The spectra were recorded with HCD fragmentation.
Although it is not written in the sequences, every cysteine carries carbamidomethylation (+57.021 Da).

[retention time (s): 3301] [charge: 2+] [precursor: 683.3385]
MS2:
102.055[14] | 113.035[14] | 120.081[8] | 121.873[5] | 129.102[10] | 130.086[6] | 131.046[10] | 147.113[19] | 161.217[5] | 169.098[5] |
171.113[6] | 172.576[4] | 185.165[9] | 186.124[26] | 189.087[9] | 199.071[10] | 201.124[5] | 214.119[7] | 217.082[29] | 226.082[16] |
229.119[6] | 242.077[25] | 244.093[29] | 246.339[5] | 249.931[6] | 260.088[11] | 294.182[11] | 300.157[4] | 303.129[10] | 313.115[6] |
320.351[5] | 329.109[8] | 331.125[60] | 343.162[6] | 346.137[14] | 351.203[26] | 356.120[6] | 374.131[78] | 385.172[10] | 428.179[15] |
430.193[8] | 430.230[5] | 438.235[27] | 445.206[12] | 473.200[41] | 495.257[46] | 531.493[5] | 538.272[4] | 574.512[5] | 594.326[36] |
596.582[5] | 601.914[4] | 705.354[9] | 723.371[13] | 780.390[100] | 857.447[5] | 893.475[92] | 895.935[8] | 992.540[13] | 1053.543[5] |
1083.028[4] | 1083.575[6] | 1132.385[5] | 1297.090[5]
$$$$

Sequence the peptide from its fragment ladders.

Precursor m/z = 683.3385, charge = 2+, neutral mass = 1364.662 Da.

y series, C-terminal end first, starting from the mass of water plus a proton (19.018):
y1 147.113: +128.095 = K
y2 294.182: +147.069 = F
y3 351.203: +57.021 = G
y4 438.235: +87.032 = S
y5 495.257: +57.022 = G
y6 594.326: +99.069 = V
y7 723.371: +129.045 = E
y8 780.390: +57.019 = G
y9 893.475: +113.085 = L/I
y10 992.540: +99.065 = V
MH+ exceeds the last y ion by 373.13, corresponding to a gap that this step does not resolve

The b series goes from the N-terminus, and its starting value is a proton (1.007):
b1 131.046: +130.039 = S with the terminal +43.01
b2 260.088: +129.042 = E
b3 374.131: +114.043 = N
b4 473.200: +99.069 = V

The matching peptide is [+43.0058]-SENVLGEVGSGFK; 1364.657 Da is its calculated mass. The ladders do not distinguish L from I.

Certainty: 99%
Fragment annotation: 780.390 -> y8, 893.475 -> y9, 374.131 -> b3, 495.257 -> y5, 473.200 -> b4, 594.326 -> y6, 244.093 -> internal-EN, 438.235 -> y4, 351.203 -> y3, 186.124 -> internal-NV-CO, 242.077 -> b2-H2O, 147.113 -> y1, 226.082 -> internal-EN-H2O, 102.055 -> Imm-E, 346.137 -> a3, 723.371 -> y7, 992.540 -> y10, 445.206 -> a4, 294.182 -> y2, 260.088 -> b2, 129.102 -> y1-H2O, 131.046 -> b1, 705.354 -> y7-H2O, 120.081 -> Imm-F, 214.119 -> internal-NV, 229.119 -> internal-EV, 130.086 -> y1-NH3, 171.113 -> internal-LG, 343.162 -> internal-ENV, 356.120 -> b3-H2O, 201.124 -> internal-EV-CO, 300.157 -> internal-LGE